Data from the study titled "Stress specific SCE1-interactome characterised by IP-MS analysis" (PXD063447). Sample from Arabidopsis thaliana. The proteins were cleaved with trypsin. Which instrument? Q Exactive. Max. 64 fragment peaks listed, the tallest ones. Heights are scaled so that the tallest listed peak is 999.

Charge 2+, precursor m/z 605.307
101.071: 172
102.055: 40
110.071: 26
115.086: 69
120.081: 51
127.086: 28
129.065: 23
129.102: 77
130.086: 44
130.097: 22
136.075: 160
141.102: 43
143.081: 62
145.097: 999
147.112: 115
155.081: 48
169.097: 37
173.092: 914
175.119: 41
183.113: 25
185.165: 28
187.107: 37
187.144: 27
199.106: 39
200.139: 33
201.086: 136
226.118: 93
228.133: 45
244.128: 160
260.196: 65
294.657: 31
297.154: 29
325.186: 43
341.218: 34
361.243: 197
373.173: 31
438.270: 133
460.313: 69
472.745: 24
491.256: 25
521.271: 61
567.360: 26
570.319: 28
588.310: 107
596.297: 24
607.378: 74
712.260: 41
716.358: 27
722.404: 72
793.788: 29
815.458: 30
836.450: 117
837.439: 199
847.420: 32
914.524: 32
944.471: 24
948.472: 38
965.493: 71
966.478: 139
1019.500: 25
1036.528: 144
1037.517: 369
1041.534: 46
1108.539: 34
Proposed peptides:
* TAAENDFVTLK isolated at M+1: 0.90
Modified residues: none | Elemental formula: C53H85N13O19 | Matched intensity: 71% | Precursor neutral mass: 1208.599 Da (M+1 peak) | Stretches of unproven order: T1-A2
Labelled peaks:
101.071: 172 [?]
102.055: 40 [imm. E]
110.071: 26 [?]
115.086: 69 [int AA-CO]
120.081: 51 [imm. F]
127.086: 28 [?]
129.065: 23 [?]
129.102: 77 [y1-H2O]
130.086: 44 [y1-NH3]
130.097: 22 [?]
136.075: 160 [?]
141.102: 43 [?]
143.081: 62 [int AA]
145.097: 999 [a2]
147.112: 115 [y1]
155.081: 48 [b2-H2O]
169.097: 37 [?]
173.092: 914 [b2]
175.119: 41 [?]
183.113: 25 [?]
185.165: 28 [?]
187.107: 37 [?]
187.144: 27 [?]
199.106: 39 [?]
200.139: 33 [?]
201.086: 136 [int AE]
226.118: 93 [b3-H2O]
228.133: 45 [?]
244.128: 160 [b3]
260.196: 65 [y2]
294.657: 31 [?]
297.154: 29 [?]
325.186: 43 [?]
341.218: 34 [?]
361.243: 197 [y3]
373.173: 31 [b4]
438.270: 133 [?]
460.313: 69 [y4]
472.745: 24 [?]
491.256: 25 [?]
521.271: 61 [?]
567.360: 26 [?]
570.319: 28 [?]
588.310: 107 [?]
596.297: 24 [prec-NH3 2+]
607.378: 74 [y5]
712.260: 41 [?]
716.358: 27 [?]
722.404: 72 [y6]
793.788: 29 [?]
815.458: 30 [?]
836.450: 117 [y7]
837.439: 199 [y7 13C]
847.420: 32 [?]
914.524: 32 [?]
944.471: 24 [?]
948.472: 38 [y8-NH3]
965.493: 71 [y8]
966.478: 139 [?]
1019.500: 25 [y9-NH3]
1036.528: 144 [y9]
1037.517: 369 [y9 13C]
1041.534: 46 [?]
1108.539: 34 [?]